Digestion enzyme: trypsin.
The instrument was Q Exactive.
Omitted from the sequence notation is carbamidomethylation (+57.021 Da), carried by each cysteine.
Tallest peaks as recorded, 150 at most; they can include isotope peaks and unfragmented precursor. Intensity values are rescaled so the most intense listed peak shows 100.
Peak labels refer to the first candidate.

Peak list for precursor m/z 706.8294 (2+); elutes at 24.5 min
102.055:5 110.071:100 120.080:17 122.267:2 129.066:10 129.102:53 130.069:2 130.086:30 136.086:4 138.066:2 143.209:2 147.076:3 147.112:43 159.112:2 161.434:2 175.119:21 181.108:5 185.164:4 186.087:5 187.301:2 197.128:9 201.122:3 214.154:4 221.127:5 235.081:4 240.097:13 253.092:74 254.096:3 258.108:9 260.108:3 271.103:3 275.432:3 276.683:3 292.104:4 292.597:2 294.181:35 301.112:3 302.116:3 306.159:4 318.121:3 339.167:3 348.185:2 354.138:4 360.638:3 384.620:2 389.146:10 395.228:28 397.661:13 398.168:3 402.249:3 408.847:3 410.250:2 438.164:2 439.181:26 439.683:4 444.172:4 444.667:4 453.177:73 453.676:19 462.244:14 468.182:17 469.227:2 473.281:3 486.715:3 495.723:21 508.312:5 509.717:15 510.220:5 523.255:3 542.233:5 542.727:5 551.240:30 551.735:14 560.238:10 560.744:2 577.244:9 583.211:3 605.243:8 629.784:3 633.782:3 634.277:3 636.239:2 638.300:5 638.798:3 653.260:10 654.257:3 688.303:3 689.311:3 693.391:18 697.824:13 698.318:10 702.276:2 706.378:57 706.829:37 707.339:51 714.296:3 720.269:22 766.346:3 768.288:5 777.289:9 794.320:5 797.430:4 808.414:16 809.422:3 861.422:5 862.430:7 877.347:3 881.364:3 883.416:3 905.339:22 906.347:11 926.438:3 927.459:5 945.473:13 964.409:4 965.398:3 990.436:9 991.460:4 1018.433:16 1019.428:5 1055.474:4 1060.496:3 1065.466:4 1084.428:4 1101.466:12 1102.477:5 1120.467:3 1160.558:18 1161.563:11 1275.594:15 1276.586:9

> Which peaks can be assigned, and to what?
147.112  y1
294.181  y2
395.228  y3
508.312  y4
693.391  y6
808.414  y7
945.473  y8
1160.558  y10
1275.594  y11
638.300  y11++
253.092  b2
354.138  b3
468.182  b4
605.243  b5
720.269  b6
360.638  b6++
777.289  b7
389.146  b7++
905.339  b8
453.177  b8++
1018.433  b9
509.717  b9++
560.238  b10++
633.782  b11++
129.102  y1-H2O
130.086  y1-NH3
927.459  y8-H2O
629.784  y11-NH3++
235.081  b2-H2O
444.172  b8-H2O++
444.667  b8-NH3++
1101.466  b10-H2O
551.240  b10-H2O++
577.244  a5
877.347  a8
990.436  a9
697.824  parent-H2O++
706.829  parent++
186.087  internal GQ
301.112  internal DGQ
110.071  imm(H)
120.080  imm(F)
254.096  b2 M+1
453.676  b8++ M+1
510.220  b9++ M+1
560.744  b10++ M+1
638.798  y11++ M+1
809.422  y7 M+1
906.347  b8 M+1
1019.428  b9 M+1
1102.477  b10-H2O M+1
1161.563  y10 M+1

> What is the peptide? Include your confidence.
HDTNHDGQITFK
Match probability: 0.99

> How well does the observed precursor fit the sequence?
Computed m/z 706.8313, giving -2.7 ppm error.

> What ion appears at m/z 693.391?
Ion: y6. m/z: 693.391. Corresponds to the last 6 residues (GQITFK), charge 1+.